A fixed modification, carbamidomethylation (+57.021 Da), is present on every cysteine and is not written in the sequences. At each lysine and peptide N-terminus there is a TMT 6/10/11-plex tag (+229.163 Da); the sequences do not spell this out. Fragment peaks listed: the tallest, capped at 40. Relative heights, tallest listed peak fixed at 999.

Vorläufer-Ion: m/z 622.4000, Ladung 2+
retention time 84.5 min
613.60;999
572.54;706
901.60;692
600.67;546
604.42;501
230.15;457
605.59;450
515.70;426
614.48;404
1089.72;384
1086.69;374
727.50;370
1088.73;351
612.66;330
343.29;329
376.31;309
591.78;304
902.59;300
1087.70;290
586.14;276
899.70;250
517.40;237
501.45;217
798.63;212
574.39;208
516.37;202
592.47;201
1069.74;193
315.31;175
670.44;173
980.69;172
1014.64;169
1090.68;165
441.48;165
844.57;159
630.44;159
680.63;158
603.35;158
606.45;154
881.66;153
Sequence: LGTILATVAR
Confidence: almost certain
PTMs: only the fixed ones | Explained intensity: 37% | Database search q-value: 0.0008 | Measured neutral mass: 1242.785 Da | Termini: one end was not made by the enzyme
Labelled peaks:
ion	m/z
y5	517.40
y6 +L	630.44
y8 +TI	844.57
y9 +G	901.60
b1 +L	343.29
b3 +GT	501.45
b5 +IL	727.50
b6 +A	798.63
b7 +T	899.70
b9 +VA	1069.74
b7-H2O	881.66
b8-H2O	980.69
a1	315.31
precursor-H2O²⁺	613.60
y9 isotope	902.59

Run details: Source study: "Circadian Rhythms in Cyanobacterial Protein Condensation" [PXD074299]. Sample organism: Synechococcus elongatus PCC 7942 = FACHB-805. The study asks how the circadian clock controls glycogen metabolism in the cyanobacterium Synechococcus elongatus PCC 7942, focusing on rhythmic condensation of glycogen synthase GlgA. Cells collected at dawn and dusk were separated into insoluble pellet and soluble supernatant fractions, and their proteomes were compared by TMT-labelled quantitative proteomics. Digest: trypsin. Spectra were acquired by CID fragmentation; the instrument was Orbitrap Fusion Lumos. Fragments were measured at unit resolution, so match them within 0.5 m/z.